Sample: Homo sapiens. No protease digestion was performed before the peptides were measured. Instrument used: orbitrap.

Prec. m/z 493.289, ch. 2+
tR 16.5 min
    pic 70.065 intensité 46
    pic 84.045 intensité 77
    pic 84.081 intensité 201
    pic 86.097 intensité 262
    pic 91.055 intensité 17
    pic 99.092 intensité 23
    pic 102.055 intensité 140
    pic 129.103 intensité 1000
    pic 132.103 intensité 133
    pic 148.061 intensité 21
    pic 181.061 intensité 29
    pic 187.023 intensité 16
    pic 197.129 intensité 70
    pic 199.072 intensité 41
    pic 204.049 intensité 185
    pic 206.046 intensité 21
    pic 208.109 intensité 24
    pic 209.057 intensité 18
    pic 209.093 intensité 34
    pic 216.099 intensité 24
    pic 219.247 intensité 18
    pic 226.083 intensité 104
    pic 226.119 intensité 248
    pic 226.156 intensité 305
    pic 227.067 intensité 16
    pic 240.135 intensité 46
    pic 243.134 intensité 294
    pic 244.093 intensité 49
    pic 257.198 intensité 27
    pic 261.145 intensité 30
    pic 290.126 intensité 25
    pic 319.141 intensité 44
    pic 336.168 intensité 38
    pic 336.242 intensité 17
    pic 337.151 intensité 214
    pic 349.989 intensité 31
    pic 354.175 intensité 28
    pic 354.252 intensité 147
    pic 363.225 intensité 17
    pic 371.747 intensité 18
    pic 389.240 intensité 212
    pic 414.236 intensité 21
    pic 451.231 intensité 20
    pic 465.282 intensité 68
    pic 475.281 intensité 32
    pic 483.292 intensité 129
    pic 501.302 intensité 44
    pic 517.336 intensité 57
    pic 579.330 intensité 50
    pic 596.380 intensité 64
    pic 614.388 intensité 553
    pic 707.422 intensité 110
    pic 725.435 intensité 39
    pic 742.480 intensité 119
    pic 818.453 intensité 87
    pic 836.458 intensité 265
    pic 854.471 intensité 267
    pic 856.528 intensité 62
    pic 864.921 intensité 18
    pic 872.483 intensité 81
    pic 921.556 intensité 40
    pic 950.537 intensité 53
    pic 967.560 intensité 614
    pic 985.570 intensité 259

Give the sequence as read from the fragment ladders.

With a charge of 2+, the precursor at m/z 493.289 amounts to 984.563 Da as a neutral molecule.

y ladder (C-terminus first), start = water + proton (19.018):
y1 132.103: +113.085 = L/I
y2 261.145: +129.042 = E
y3 389.240: +128.095 = K
y4 517.336: +128.096 = K
y5 614.388: +97.052 = P
y6 742.480: +128.092 = K
y7 856.528: +114.048 = N
From the final y ion to the full peptide (MH+): 129.04 = E

b series read N-terminus first; origin at a proton (1.007):
b2 244.093: +243.086 = a gap that could be D + Q, or E + N, or G + W
b(n) 725.435: +481.342 = a gap, left open
b(n) 854.471: +129.036 = E
Beyond the last b ion, up to the whole peptide (MH+, less water): 113.09 = L/I

The match is ENKPKKEL (calculated mass 984.560 Da). The masses do not tell L from I, so that choice is not read from the ladders.

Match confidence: firm
Fragment matches: 614.388 -> y5, 226.156 -> internal KP, 243.134 -> y2-H2O, 854.471 -> b7, 836.458 -> b7-H2O, 86.097 -> imm. L/I, 985.570 -> p, 226.119 -> b4-H2O²⁺, 389.240 -> y3, 84.081 -> imm. K-NH3, 354.252 -> internal KPK, 102.055 -> a1, 132.103 -> y1, 483.292 -> internal PKKE, 742.480 -> y6, 707.422 -> b6-H2O, 226.083 -> b2-H2O, 84.045 -> imm. E-H2O, 596.380 -> y5-H2O, 856.528 -> y7, 517.336 -> y4, 579.330 -> b5-H2O, 244.093 -> b2, 70.065 -> imm. P, 725.435 -> b6, 261.145 -> y2, 354.175 -> b3-H2O, 257.198 -> internal KK, 216.099 -> a2, 451.231 -> b4-H2O, 371.747 -> y6²⁺, 363.225 -> b6²⁺, 227.067 -> b2-NH3